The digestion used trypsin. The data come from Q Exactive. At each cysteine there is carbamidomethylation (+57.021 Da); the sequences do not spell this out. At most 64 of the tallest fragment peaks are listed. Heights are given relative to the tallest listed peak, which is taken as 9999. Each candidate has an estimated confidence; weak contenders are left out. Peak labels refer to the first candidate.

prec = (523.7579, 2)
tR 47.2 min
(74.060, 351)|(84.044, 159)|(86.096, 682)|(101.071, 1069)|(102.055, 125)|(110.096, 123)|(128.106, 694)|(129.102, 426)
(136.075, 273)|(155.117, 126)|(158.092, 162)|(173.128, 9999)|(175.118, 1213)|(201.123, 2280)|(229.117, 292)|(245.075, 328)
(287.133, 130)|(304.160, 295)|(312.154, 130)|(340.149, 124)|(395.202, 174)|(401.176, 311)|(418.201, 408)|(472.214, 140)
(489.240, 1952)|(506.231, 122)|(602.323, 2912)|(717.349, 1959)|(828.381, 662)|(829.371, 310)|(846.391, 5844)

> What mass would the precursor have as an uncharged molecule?
It is 1045.501 Da, since (m/z − 1.00728) × 2 gives that value.

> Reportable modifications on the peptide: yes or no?
None.

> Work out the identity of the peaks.
- 175.118: y1
- 304.160: y2
- 418.201: y3
- 489.240: y4
- 602.323: y5
- 717.349: y6
- 846.391: y7
- 201.123: b2
- 158.092: y1-NH3
- 287.133: y2-NH3
- 401.176: y3-NH3
- 472.214: y4-NH3
- 828.381: y7-H2O
- 829.371: y7-NH3
- 312.154: b3-H2O
- 74.060: a1
- 173.128: a2
- 229.117: int VE
- 245.075: int ED
- 84.044: E-H2O immonium
- 86.096: L/I immonium
- 102.055: E immonium

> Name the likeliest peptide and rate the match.
  TVEDIANER (prob. 99%)